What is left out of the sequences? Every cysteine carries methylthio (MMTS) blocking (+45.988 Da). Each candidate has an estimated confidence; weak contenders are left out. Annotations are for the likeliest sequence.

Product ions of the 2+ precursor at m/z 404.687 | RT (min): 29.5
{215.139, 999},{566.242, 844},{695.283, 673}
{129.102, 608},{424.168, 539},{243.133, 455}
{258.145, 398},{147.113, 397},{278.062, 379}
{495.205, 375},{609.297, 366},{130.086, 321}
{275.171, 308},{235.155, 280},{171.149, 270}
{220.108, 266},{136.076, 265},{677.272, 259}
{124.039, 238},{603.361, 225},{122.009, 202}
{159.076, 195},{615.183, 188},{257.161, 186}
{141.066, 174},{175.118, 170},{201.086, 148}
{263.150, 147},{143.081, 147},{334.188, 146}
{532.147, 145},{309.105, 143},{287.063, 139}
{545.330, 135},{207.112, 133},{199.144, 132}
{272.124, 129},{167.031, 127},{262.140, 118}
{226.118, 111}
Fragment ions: y1-H2O at 129.102 | y1-NH3 at 130.086 | int(AA) at 143.081 | y1 at 147.113 | int(EA) at 201.086 | a2 at 215.139 | b2 at 243.133 | y2-H2O at 257.161 | y2-NH3 at 258.145 | int(EAA) at 272.124 | y2 at 275.171 | int(CQ) at 278.062 | y3 at 424.168 | y4 at 495.205 | y5 at 566.242 | y6-H2O at 677.272 | y6 at 695.283
Suggested sequence: IEAACQK (0.99)
Modifications: only the fixed ones | Share of listed intensity explained: 62% | Source protein: Golgi apparatus protein 1 (AXG93_2587s1140, A0A176WQL7) | Protein positions: 136-142 | Species: Marchantia polymorpha | Order not shown by the fragments: none

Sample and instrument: The sample under study is from Marchantia polymorpha. Digested with trypsin. The peptide ions were fragmented by HCD; the mass spectrometer was Orbitrap Exploris 480.